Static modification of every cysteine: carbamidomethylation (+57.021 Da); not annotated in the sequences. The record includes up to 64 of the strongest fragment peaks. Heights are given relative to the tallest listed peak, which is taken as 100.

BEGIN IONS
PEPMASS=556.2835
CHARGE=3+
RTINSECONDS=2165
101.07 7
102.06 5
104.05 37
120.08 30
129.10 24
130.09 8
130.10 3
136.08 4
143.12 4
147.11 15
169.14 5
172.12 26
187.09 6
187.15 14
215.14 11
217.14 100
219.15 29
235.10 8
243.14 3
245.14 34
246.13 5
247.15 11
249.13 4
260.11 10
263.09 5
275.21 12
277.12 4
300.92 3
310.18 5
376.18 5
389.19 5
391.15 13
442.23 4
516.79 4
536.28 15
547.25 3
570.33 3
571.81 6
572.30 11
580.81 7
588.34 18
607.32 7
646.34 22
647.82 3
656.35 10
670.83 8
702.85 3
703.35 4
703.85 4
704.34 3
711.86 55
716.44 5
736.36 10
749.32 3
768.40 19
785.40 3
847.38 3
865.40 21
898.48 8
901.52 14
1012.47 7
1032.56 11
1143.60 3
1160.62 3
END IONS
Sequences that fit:
- MLMMQMGQKPSEKK (0.99)
Chemical formula: C69H123N19O20S4
Matched intensity: 64%
Cleavages seen: 10 of 13
Order not fixed by the main ion series: G7-Q8, P10-E12
Assigned peaks: 101.07 imm Q, 102.06 imm E, 104.05 imm M, 129.10 y1-H2O, 130.09 y1-NH3, 147.11 y1, 217.14 a2, 235.10 MM-CO internal, 245.14 b2, 260.11 MQ internal, 263.09 MM internal, 275.21 y2, 376.18 b3, 391.15 MMQ internal, 442.23 KPSE internal, 516.79 y9++, 570.33 y5-H2O, 571.81 y10-H2O++, 572.30 y10-NH3++, 580.81 y10++, 588.34 y5, 646.34 y11++, 702.85 y12-H2O++, 703.35 y12-NH3++, 703.85 y12-NH3++ isotope, 711.86 y12++, 716.44 y6, 768.40 y13++, 901.52 y8, 1032.56 y9, 1143.60 y10-NH3, 1160.62 y10

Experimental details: Experimental condition: material: bacterial cells; medium: meat simulation medium; time: exponential growth phase. Enzyme: trypsin. How were the spectra acquired? On Q Exactive HF-X, using HCD.